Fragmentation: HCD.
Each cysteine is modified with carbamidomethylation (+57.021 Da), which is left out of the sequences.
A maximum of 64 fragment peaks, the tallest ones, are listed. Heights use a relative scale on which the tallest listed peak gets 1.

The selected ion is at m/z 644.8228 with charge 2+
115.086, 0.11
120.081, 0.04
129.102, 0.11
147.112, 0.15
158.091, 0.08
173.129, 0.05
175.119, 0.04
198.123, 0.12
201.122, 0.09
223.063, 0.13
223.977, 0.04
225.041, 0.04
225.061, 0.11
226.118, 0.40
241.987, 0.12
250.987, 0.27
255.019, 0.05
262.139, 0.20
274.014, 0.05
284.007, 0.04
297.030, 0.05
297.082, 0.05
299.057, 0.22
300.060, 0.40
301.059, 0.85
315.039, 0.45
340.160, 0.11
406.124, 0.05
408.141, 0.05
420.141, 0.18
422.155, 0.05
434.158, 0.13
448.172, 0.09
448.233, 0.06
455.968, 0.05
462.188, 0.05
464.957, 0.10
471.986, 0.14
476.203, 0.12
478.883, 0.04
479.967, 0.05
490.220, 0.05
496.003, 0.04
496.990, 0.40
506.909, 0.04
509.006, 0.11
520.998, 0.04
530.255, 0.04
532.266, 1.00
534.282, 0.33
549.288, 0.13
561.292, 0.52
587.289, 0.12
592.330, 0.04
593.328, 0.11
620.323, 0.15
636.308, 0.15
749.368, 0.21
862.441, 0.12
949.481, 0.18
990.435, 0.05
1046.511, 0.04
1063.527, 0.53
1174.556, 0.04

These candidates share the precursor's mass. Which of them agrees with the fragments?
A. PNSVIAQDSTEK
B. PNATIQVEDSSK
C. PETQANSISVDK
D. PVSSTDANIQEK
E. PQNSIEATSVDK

Candidate E: PQNSIEATSVDK. Compare the matched b and y ions: 1 for A, 1 for B, 3 for C, 1 for D and 11 for E.

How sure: 99%
Marked peaks:
* 129.102 = y1-H2O
* 147.112 = y1
* 198.123 = a2
* 226.118 = b2
* 262.139 = y2
* 340.160 = b3
* 532.266 = y10^2+
* 549.288 = y5
* 587.289 = y11-H2O^2+
* 620.323 = y6
* 636.308 = prec-NH3^2+
* 749.368 = y7
* 862.441 = y8
* 949.481 = y9
* 1063.527 = y10
* 1174.556 = y11-NH3